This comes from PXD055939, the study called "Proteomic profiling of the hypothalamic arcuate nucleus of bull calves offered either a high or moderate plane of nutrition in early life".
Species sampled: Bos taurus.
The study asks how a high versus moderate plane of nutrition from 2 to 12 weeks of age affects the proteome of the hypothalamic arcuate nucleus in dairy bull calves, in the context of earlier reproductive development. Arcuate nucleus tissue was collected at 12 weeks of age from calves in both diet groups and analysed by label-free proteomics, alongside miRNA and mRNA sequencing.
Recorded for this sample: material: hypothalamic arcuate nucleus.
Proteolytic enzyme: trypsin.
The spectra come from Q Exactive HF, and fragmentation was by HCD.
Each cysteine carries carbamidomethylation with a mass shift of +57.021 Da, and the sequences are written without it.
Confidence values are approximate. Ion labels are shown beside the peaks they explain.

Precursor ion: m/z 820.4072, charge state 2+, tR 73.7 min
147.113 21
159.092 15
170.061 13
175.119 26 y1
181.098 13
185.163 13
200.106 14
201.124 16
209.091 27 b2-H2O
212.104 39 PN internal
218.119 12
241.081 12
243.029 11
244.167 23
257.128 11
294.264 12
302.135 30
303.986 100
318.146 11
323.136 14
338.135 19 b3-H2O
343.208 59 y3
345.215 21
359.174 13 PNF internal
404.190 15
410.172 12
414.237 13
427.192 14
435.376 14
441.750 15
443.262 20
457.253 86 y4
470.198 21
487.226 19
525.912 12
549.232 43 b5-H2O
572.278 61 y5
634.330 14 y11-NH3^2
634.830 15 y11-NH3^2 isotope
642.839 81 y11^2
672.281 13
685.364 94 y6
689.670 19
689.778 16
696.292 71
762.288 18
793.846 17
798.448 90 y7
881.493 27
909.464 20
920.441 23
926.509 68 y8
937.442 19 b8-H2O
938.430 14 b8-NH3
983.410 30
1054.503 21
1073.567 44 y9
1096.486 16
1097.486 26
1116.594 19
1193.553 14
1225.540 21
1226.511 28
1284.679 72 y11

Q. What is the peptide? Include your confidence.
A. {"EPEPNFQLLDNPAR": "confident, 99%"}

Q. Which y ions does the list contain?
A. y1, y3, y4, y5, y6, y7, y8, y9 and y11.

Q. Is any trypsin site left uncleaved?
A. None were missed.

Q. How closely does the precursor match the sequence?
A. From the calculated m/z, 820.4074, an error of -0.2 ppm follows.

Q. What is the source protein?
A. 26S proteasome non-ATPase regulatory subunit 1 (PSMD1, A0AAA9TQK0), residues 877 to 890 (other genes whose proteins hold it: 1).